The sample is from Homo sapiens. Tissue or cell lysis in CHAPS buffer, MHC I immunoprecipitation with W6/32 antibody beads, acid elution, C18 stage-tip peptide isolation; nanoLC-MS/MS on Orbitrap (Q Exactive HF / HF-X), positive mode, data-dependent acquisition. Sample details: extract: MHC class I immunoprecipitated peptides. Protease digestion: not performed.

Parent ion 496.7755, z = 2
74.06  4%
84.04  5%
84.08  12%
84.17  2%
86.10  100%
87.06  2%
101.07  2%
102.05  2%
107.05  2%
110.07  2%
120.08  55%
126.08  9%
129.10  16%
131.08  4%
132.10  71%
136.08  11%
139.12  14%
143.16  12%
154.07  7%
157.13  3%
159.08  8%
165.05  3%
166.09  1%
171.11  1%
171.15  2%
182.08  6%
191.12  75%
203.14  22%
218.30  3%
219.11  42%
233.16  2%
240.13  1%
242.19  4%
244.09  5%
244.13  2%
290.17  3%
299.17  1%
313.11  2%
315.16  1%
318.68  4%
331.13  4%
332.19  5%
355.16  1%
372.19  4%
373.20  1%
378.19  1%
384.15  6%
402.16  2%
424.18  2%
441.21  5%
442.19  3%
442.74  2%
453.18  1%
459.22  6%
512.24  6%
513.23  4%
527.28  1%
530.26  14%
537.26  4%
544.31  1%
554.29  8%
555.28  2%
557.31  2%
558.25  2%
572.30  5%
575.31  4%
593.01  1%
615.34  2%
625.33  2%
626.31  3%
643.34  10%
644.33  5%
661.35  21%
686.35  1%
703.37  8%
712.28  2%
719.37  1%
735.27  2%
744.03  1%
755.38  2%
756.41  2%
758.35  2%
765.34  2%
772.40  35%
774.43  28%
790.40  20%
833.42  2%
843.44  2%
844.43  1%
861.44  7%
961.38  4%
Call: AFIKDQSAL 0.99
Modifications: none | Molecular formula: C45H73N11O14 | Monoisotopic mass: 991.5338 Da | Precursor mass error: +2.6 ppm | Share of listed intensity explained: 74% | Backbone bonds with an ion: 6 of 8 | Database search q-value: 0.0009 | Source protein: Furin (FURIN, P09958) | Protein positions: 786-794 | Taxon: Homo sapiens | Measured neutral mass: 991.536 Da | Residues whose order the peaks leave open: A1-F2, K4-D5
Fragment annotation: 84.04 = immonium Q-NH3 | 84.08 = immonium K-NH3 | 86.10 = immonium L/I | 101.07 = immonium Q | 120.08 = immonium F | 131.08 = internal SA-CO | 132.10 = y1 | 159.08 = internal SA | 191.12 = a2 | 203.14 = y2 | 219.11 = b2 | 242.19 = internal IK | 244.09 = internal DQ | 244.13 = internal KD | 290.17 = y3 | 313.11 = internal DQS-H2O | 331.13 = internal DQS | 332.19 = b3 | 372.19 = internal KDQ | 402.16 = internal DQSA | 459.22 = internal KDQS | 557.31 = b5-H2O | 575.31 = b5 | 643.34 = y6-H2O | 644.33 = y6-NH3 | 661.35 = y6 | 686.35 = b6-NH3 | 703.37 = b6 | 756.41 = y7-H2O | 772.40 = b7-H2O | 774.43 = y7 | 790.40 = b7 | 843.44 = b8-H2O | 844.43 = b8-NH3 | 861.44 = b8